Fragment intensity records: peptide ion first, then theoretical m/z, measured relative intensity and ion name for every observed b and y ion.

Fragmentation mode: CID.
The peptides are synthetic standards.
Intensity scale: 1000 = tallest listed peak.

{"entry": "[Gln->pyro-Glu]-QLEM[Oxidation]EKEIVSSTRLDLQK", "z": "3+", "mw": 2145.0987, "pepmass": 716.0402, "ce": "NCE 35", "peaks": [[354.17,10,"b3"],[388.26,80,"y3"],[501.20,30,"b4"],[503.28,20,"y4"],[524.29,30,"y9(2+)"],[573.83,30,"y10(2+)"],[616.37,20,"y5"],[630.24,70,"b5"],[637.30,10,"b11(2+)"],[694.89,1000,"y12(2+)"],[758.34,50,"b6"],[765.88,20,"b13(2+)"],[822.42,20,"b14(2+)"],[823.46,60,"y14(2+)"],[873.52,20,"y7"],[879.93,320,"b15(2+)"],[887.38,50,"b7"],[936.47,70,"b16(2+)"],[960.55,20,"y8"],[961.50,10,"y16(2+)"],[1000.47,170,"b8"],[1047.58,30,"y9"],[1099.53,20,"b9"],[1146.65,10,"y10"]]}

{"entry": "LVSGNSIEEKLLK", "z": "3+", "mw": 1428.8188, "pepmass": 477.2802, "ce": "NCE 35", "peaks": [[147.11,10,"y1"],[213.16,120,"b2"],[260.20,20,"y2"],[373.28,20,"y3"],[471.26,150,"b5"],[537.31,10,"y9(2+)"],[565.82,20,"y10(2+)"],[585.82,10,"b11(2+)"],[609.34,1000,"y11(2+)"],[642.36,20,"b12(2+)"],[658.87,110,"y12(2+)"]]}

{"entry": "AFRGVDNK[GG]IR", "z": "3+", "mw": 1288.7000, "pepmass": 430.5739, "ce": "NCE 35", "peaks": [[175.12,230,"y1"],[219.11,20,"b2"],[266.16,140,"b5(2+)"],[288.20,1000,"y2"],[322.70,270,"y4(2+)"],[323.67,100,"b6(2+)"],[375.21,50,"b3"],[380.21,170,"y5(2+)"],[458.25,20,"y7(2+)"],[501.76,590,"b8(2+)"],[530.34,180,"y3"],[531.30,240,"b5"],[536.30,160,"y8(2+)"],[558.30,160,"b9(2+)"],[609.84,100,"y9(2+)"],[644.38,80,"y4"],[646.33,270,"b6"],[759.41,40,"y5"],[760.37,80,"b7"]]}

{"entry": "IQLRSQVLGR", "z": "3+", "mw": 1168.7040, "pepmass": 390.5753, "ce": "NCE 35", "peaks": [[232.14,20,"y2"],[242.15,110,"b2"],[345.22,40,"y3"],[355.23,10,"b3"],[363.72,10,"b6(2+)"],[408.25,40,"y7(2+)"],[413.25,20,"b7(2+)"],[444.29,20,"y4"],[464.79,1000,"y8(2+)"],[528.82,200,"y9(2+)"]]}

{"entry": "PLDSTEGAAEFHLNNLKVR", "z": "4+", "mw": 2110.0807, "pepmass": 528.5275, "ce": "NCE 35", "peaks": [[175.12,20,"y1"],[201.64,20,"y3(2+)"],[211.14,90,"b2"],[258.19,20,"y4(2+)"],[274.19,20,"y2"],[286.18,50,"y7(3+)"],[326.17,100,"b3"],[331.87,50,"y8(3+)"],[372.23,30,"y6(2+)"],[380.89,160,"y9(3+)"],[402.28,80,"y3"],[413.20,40,"b4"],[423.91,50,"y10(3+)"],[428.77,110,"y7(2+)"],[447.59,280,"y11(3+)"],[471.27,100,"y12(3+)"],[490.27,480,"y13(3+)"],[497.30,210,"y8(2+)"],[514.25,110,"b5"],[515.37,120,"y4"],[533.29,10,"y14(3+)"],[566.97,200,"y15(3+)"],[570.84,250,"y9(2+)"],[595.98,150,"y16(3+)"],[613.31,30,"b17(3+)"],[628.28,220,"b12(2+)"],[629.41,60,"y5"],[634.32,550,"y17(3+)"],[635.36,470,"y10(2+)"],[643.29,50,"b6"],[646.33,30,"b18(3+)"],[670.88,750,"y11(2+)"],[672.02,180,"y18(3+)"],[684.83,30,"b13(2+)"],[700.31,100,"b7"],[706.39,210,"y12(2+)"],[734.90,1000,"y13(2+)"],[741.85,10,"b14(2+)"],[743.45,50,"y6"],[771.35,60,"b8"],[799.43,210,"y14(2+)"],[842.39,40,"b9"],[849.95,180,"y15(2+)"],[855.41,20,"b16(2+)"],[856.54,30,"y7"],[893.47,80,"y16(2+)"],[950.98,30,"y17(2+)"],[971.43,40,"b10"]]}

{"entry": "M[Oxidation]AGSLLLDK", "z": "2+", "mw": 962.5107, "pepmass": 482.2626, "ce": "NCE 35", "peaks": [[147.11,80,"y1"],[219.08,290,"b2"],[244.66,30,"y4(2+)"],[262.14,240,"y2"],[276.10,110,"b3"],[301.20,10,"y5(2+)"],[344.72,50,"y6(2+)"],[363.13,60,"b4"],[373.23,20,"y7(2+)"],[375.22,310,"y3"],[408.74,100,"y8(2+)"],[476.22,130,"b5"],[488.31,230,"y4"],[589.30,100,"b6"],[601.39,170,"y5"],[688.42,210,"y6"],[702.39,110,"b7"],[745.45,1000,"y7"],[816.48,200,"y8"],[817.41,170,"b8"]]}

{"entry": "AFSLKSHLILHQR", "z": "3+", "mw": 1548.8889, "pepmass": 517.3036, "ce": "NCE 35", "peaks": [[175.12,40,"y1"],[219.11,70,"b2"],[220.62,40,"y3(2+)"],[277.16,30,"y4(2+)"],[303.18,50,"y2"],[306.14,30,"b3"],[333.71,20,"y5(2+)"],[386.21,70,"b7(2+)"],[390.25,90,"y6(2+)"],[419.23,40,"b4"],[440.24,210,"y3"],[442.75,200,"b8(2+)"],[458.78,20,"y7(2+)"],[499.30,300,"b9(2+)"],[502.29,150,"y8(2+)"],[547.32,20,"b5"],[553.32,320,"y4"],[555.84,40,"b10(2+)"],[566.34,120,"y9(2+)"],[622.88,120,"y10(2+)"],[624.37,110,"b11(2+)"],[634.36,20,"b6"],[666.40,1000,"y5"],[688.40,50,"b12(2+)"],[739.93,40,"y12(2+)"],[771.41,90,"b7"],[779.49,90,"y6"],[884.50,40,"b8"]]}

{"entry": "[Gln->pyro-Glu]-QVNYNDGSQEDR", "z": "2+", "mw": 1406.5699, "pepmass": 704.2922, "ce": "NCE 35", "peaks": [[211.11,20,"b2"],[290.15,220,"y2"],[325.15,510,"b3"],[346.15,20,"y6(2+)"],[419.19,340,"y3"],[460.69,420,"y8(2+)"],[488.21,590,"b4"],[542.22,240,"y9(2+)"],[547.25,250,"y4"],[599.24,520,"y10(2+)"],[602.26,330,"b5"],[634.28,290,"y5"],[648.78,40,"y11(2+)"],[691.30,80,"y6"],[717.28,40,"b6"],[774.31,270,"b7"],[806.33,1000,"y7"],[861.34,100,"b8"],[920.37,960,"y8"],[989.40,60,"b9"],[1083.43,80,"y9"],[1118.44,300,"b10"],[1233.47,50,"b11"]]}

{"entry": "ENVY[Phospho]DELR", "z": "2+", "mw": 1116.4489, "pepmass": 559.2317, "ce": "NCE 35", "peaks": [[175.12,210,"y1"],[244.09,40,"b2"],[288.20,300,"y2"],[343.16,50,"b3"],[417.25,130,"y3"],[437.69,1000,"y6(2+)"],[494.71,40,"y7(2+)"],[532.27,400,"y4"],[586.19,10,"b4"],[775.30,720,"y5"],[830.26,30,"b6"],[874.37,140,"y6"],[943.34,20,"b7"],[988.41,10,"y7"]]}

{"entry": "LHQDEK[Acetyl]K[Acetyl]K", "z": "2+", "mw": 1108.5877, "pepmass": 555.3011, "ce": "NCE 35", "peaks": [[251.15,660,"b2"],[317.22,60,"y2"],[379.21,130,"b3"],[397.20,20,"b6(2+)"],[430.23,30,"y6(2+)"],[482.25,40,"b7(2+)"],[487.32,100,"y3"],[494.24,80,"b4"],[498.76,660,"y7(2+)"],[616.37,110,"y4"],[623.28,50,"b5"],[731.39,290,"y5"],[793.38,60,"b6"],[859.45,1000,"y6"],[963.49,140,"b7"]]}

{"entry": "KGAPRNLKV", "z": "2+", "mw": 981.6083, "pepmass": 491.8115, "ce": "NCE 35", "peaks": [[246.18,30,"y2"],[257.16,20,"b3"],[363.73,20,"y6(2+)"],[369.22,20,"b7(2+)"],[399.25,30,"y7(2+)"],[427.76,240,"y8(2+)"],[433.27,1000,"b8(2+)"],[473.31,70,"y4"],[624.36,20,"b6"],[726.46,100,"y6"],[737.44,250,"b7"],[797.50,30,"y7"],[854.52,230,"y8"],[865.54,10,"b8"]]}

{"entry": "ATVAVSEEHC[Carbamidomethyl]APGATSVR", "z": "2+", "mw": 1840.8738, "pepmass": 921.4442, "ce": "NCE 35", "peaks": [[343.20,50,"b4"],[361.22,30,"y3"],[442.27,20,"b5"],[462.27,60,"y4"],[528.26,20,"y10(2+)"],[529.30,10,"b6"],[533.30,30,"y5"],[590.33,40,"y6"],[657.30,10,"y12(2+)"],[687.38,1000,"y7"],[690.81,10,"b14(2+)"],[700.81,170,"y13(2+)"],[741.34,40,"b15(2+)"],[750.35,130,"y14(2+)"],[758.42,410,"y8"],[785.87,210,"y15(2+)"],[787.38,30,"b8"],[835.40,100,"y16(2+)"],[885.93,30,"y17(2+)"],[924.44,10,"b9"],[1055.51,490,"y10"],[1084.47,260,"b10"],[1155.51,490,"b11"],[1184.55,230,"y11"],[1309.58,20,"b13"],[1313.59,130,"y12"],[1380.62,70,"b14"],[1400.62,330,"y13"],[1481.67,30,"b15"],[1499.69,70,"y14"],[1570.73,20,"y15"],[1667.77,40,"b17"]]}